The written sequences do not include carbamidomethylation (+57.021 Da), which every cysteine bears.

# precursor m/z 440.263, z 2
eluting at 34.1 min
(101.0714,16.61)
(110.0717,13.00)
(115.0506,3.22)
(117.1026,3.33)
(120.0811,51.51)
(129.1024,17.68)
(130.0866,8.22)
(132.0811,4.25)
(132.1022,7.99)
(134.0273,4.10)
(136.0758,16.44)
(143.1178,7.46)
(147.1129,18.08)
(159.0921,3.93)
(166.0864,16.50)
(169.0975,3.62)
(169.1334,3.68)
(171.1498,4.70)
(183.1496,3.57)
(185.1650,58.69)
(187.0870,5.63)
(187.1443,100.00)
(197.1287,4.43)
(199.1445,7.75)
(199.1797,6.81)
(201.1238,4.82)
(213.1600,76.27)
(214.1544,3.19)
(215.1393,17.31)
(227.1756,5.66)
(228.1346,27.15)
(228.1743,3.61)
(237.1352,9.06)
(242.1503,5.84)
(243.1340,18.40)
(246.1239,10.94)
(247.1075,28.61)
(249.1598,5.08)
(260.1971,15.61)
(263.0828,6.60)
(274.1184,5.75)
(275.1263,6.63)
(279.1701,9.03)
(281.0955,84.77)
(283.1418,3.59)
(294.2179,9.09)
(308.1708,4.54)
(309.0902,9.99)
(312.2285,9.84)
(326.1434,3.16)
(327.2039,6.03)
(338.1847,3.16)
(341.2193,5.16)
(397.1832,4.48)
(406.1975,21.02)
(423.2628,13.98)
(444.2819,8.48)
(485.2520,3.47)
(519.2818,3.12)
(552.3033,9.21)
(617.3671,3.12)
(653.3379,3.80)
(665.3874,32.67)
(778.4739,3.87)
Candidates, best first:
1. TLLEYLK: confident, 99%
Molecular formula: C42H70N8O12
Calculated mass: 878.5113 Da
Matched intensity: 31%
Backbone bonds with an ion: 6 of 6
Measured neutral mass: 878.511 Da
Peptide ends: one end was not made by the enzyme
Residues whose order the peaks leave open: none
What each peak is: 129.1024 -> y1-H2O; 130.0866 -> y1-NH3; 136.0758 -> immonium Y; 147.1129 -> y1; 187.1443 -> a2; 197.1287 -> b2-H2O; 215.1393 -> b2; 260.1971 -> y2; 406.1975 -> int. LEY; 423.2628 -> y3; 519.2818 -> int. LLEY; 552.3033 -> y4; 665.3874 -> y5; 778.4739 -> y6

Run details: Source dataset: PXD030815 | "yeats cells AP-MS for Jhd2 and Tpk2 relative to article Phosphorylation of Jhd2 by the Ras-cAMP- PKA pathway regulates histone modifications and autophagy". The sample material stems from Saccharomyces cerevisiae. The study asks how glucose availability, via the Ras-cAMP-PKA pathway, regulates histone H3K4 trimethylation through phosphorylation of the demethylase Jhd2 by the PKA subunit Tpk2. Affinity purification-mass spectrometry of tagged Jhd2 and Tpk2 from yeast was used to find interacting proteins and to map Jhd2 phosphorylation sites (S321, S340). Sample details: material: affinity-purified protein complexes from cell lysate; medium: YPD rich medium; time: grown to OD600 1.0; extract: anti-FLAG or IgG bead affinity purification, on-bead trypsin digest. Enzymatic digestion was performed using trypsin. The instrument in this experiment was Q Exactive HF; ions were fragmented by HCD.